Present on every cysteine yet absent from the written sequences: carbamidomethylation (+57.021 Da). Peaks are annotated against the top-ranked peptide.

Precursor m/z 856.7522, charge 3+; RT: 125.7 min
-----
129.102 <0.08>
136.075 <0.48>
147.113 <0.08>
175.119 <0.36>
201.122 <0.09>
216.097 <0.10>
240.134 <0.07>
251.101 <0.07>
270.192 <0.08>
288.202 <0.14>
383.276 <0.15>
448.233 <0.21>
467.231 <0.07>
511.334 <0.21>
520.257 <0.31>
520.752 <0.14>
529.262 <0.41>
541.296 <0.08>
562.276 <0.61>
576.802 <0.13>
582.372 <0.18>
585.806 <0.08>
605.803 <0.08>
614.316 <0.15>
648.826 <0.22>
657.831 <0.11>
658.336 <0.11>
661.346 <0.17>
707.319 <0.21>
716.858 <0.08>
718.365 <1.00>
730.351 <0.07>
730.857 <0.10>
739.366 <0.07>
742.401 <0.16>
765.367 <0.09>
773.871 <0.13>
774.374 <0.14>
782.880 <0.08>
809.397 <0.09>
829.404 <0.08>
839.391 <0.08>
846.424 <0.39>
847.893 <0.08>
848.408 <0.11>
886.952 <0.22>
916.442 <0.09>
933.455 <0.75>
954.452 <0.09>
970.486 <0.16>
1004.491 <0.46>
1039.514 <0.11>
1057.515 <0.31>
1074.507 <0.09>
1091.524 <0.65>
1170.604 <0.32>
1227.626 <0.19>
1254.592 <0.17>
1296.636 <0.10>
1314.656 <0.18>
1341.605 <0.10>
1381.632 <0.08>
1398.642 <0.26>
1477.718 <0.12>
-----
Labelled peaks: 175.119 is y(1) +R; 288.202 is y(2) +I; 448.233 is y(3) +C; 562.276 is y(4) +N; 661.346 is y(5) +V; 718.365 is y(6) +G; 846.424 is y(7) +Q; 933.455 is y(8) +S; 467.231 is y(8)(2+); 1004.491 is y(9) +A; 1091.524 is y(10) +S; 1254.592 is y(11) +Y; 1398.642 is y(13) +GS; 270.192 is b(2) +RI; 383.276 is b(3) +L; 511.334 is b(4) +Q; 582.372 is b(5) +A; 742.401 is b(6) +C; 970.486 is b(9) +GGN; 1057.515 is b(10) +S; 529.262 is b(10)(2+); 1170.604 is b(11) +L; 585.806 is b(11)(2+); 1227.626 is b(12) +G; 614.316 is b(12)(2+); 1314.656 is b(13) +S; 657.831 is b(13)(2+); 1477.718 is b(14) +Y; 739.366 is b(14)(2+); 782.880 is b(15)(2+) +S; 954.452 is b(19)(2+); 829.404 is y(7)-NH3; 1074.507 is y(10)-NH3; 847.893 is y(16)-H2O(2+); 1039.514 is b(10)-H2O; 520.257 is b(10)-H2O(2+); 520.752 is b(10)-NH3(2+); 576.802 is b(11)-H2O(2+); 605.803 is b(12)-NH3(2+); 1296.636 is b(13)-H2O; 648.826 is b(13)-H2O(2+); 730.351 is b(14)-H2O(2+); 773.871 is b(15)-H2O(2+); 809.397 is b(16)-H2O(2+); 201.122 is internal-SL; 216.097 is internal-SQ; 251.101 is internal-SY; 136.075 is Y immonium; 658.336 is b(13)(2+) iso1; 730.857 is b(14)-H2O(2+) iso1; 774.374 is b(15)-H2O(2+) iso1
Peptide call: RILQACGGNSLGSYSASQGVNCIR (confidence 99%)
Calculated mass: 2567.2333 Da
Precursor mass error: +0.6 ppm
Intensity explained: 89%
Backbone bonds with an ion: 20 of 23
Measured neutral mass: 2567.235 Da
Residues whose order the peaks leave open: R1-I2, G7-N9

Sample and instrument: Sample: Homo sapiens. Recorded for this sample: material: cell line; strain: 59M. Digestion: trypsin. Fragmentation = HCD.